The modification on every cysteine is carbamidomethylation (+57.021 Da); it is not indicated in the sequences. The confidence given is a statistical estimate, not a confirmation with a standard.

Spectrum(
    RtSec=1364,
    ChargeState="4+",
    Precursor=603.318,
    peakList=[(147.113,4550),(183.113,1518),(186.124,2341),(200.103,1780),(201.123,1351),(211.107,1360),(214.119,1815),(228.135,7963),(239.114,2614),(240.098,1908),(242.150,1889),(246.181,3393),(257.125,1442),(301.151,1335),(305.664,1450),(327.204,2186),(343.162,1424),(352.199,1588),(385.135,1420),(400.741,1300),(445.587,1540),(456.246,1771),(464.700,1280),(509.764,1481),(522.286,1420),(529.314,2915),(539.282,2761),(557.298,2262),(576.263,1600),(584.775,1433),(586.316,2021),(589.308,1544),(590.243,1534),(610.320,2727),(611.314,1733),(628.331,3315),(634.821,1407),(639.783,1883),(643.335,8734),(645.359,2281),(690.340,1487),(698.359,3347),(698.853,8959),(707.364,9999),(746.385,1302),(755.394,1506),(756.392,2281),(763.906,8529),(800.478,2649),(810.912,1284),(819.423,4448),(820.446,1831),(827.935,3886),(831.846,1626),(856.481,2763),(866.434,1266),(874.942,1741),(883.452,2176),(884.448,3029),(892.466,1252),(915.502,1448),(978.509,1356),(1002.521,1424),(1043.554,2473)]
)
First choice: INVETAQQLQNQQDNRGNIVK
Est. probability: 0.99
PTMs: none; Calculated mass: 2409.2360 Da; Intensity explained: 71%; Cleavages seen: 15 of 20; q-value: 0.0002; From protein: 12S seed storage protein CRB (CRB, P15456); Residues whose order the peaks leave open: I1-N2, N15-I19
Peaks accounted for: 147.113 is y1, 246.181 is y2, 800.478 is y7, 400.741 is y7(2+), 915.502 is y8, 1043.554 is y9, 522.286 is y9(2+), 586.316 is y10(2+), 643.335 is y11(2+), 707.364 is y12(2+), 763.906 is y13(2+), 827.935 is y14(2+), 228.135 is b2, 327.204 is b3, 456.246 is b4, 557.298 is b5, 628.331 is b6, 756.392 is b7, 884.448 is b8, 634.821 is y11-NH3(2+), 698.359 is y12-H2O(2+), 698.853 is y12-NH3(2+), 755.394 is y13-NH3(2+), 819.423 is y14-NH3(2+), 883.452 is y15-NH3(2+), 211.107 is b2-NH3, 539.282 is b5-H2O, 610.320 is b6-H2O, 866.434 is b8-H2O, 186.124 is int. NV-CO, 200.103 is int. AQ, 214.119 is int. NV, 242.150 is int. QL, 257.125 is int. QQ, 301.151 is int. TAQ, 343.162 is int. NVE

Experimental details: Species of origin: Arabidopsis thaliana. Conditions of this sample: strain: Columbia-0; material: germinating seeds; genotype: wild type; extract: total protein, chloroform/methanol precipitation, tryptic digest. The proteins were cleaved with trypsin. MS instrument: Q Exactive HF | fragmentation: HCD.